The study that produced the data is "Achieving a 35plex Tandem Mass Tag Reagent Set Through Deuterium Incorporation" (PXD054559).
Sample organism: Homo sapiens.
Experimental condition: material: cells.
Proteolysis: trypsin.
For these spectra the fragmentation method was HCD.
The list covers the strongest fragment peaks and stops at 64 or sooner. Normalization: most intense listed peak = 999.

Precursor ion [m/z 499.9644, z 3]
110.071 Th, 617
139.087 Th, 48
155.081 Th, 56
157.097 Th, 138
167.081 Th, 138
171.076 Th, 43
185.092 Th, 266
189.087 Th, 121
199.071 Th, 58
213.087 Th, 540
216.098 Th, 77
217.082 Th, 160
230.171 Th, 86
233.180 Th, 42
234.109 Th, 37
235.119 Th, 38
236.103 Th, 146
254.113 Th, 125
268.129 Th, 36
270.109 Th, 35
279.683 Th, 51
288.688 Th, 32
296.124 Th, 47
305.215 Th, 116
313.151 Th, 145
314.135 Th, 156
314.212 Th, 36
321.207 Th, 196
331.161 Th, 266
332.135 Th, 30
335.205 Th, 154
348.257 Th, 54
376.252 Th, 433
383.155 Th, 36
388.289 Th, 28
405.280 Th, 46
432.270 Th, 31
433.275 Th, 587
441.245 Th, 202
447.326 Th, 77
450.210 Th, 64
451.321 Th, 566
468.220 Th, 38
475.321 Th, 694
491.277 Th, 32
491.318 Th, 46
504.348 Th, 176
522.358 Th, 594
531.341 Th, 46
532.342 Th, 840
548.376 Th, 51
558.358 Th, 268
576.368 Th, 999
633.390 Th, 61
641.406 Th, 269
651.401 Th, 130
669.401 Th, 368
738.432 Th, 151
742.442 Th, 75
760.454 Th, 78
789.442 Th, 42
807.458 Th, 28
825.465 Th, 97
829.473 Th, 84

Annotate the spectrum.
mz,ion
451.32,y_1+ +K(tmtpro)
522.36,y_2+ +A
651.40,y_3+ +E
738.43,y_4+ +S
825.47,y_5+ +S
376.25,b_1+ +(tmtpro)-A
475.32,b_2+ +V
576.37,b_3+ +T
760.45,b_5+ +PS
504.35,y_2-H2O+
633.39,y_3-H2O+
807.46,y_5-H2O+
558.36,b_3-H2O+
742.44,b_5-H2O+
829.47,b_6-H2O+
348.26,a_1+
447.33,a_2+
548.38,a_3+
305.22,cleaved tag

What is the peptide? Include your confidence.
(tmtpro)-AVTPSSEAK(tmtpro), 99%

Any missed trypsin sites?
None.

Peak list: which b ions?
b1, b2, b3 and b5.

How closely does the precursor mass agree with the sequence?
The theoretical m/z is 499.9638, which gives an error of +1.2 ppm.